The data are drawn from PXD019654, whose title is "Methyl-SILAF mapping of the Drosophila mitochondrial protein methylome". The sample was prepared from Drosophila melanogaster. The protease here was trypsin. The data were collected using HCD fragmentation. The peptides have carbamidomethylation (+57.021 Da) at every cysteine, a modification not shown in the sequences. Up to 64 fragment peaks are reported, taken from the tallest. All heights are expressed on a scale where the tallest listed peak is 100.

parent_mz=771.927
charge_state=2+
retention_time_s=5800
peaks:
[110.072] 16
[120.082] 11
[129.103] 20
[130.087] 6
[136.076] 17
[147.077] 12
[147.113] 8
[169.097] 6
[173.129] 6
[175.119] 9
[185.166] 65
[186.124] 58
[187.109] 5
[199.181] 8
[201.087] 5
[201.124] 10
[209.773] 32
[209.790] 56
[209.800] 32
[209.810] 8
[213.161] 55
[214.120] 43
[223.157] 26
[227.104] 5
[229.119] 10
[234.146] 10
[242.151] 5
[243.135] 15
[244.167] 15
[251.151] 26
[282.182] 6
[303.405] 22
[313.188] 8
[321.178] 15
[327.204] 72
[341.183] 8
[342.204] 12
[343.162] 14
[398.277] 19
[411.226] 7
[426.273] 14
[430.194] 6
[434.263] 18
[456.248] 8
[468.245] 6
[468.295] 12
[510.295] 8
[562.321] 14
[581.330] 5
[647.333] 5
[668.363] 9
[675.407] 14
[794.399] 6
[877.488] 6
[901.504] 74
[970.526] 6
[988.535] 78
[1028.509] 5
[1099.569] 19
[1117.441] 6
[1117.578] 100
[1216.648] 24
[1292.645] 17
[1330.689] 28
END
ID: LVNVESPELQLSSK - 0.99
PTMs: none | Theoretical neutral mass: 1541.8301 Da | Share of listed intensity explained: 68% | Taxon: Drosophila melanogaster | Observed mass: 1541.839 Da | Residues whose order the peaks leave open: L1-V2, P7-E8
What each peak is: y1-H2O (129.103); y1-NH3 (130.087); y1 (147.113); int LS-CO (173.129); a2 (185.166); int VN-CO (186.124); int LS (201.124); b2 (213.161); int VN (214.120); int PE (227.104); int VE (229.119); y2 (234.146); int LQ (242.151); int EL (243.135); int VNV (313.188); y3 (321.178); b3 (327.204); int NVE (343.162); a4 (398.277); b4 (426.273); int NVES (430.194); y4 (434.263); int PELQ (468.245); y5 (562.321); int PELQL (581.330); int PELQLS (668.363); y6 (675.407); y8 (901.504); y9-H2O (970.526); y9 (988.535); y10-H2O (1099.569); y10 (1117.578); y11 (1216.648); y12 (1330.689)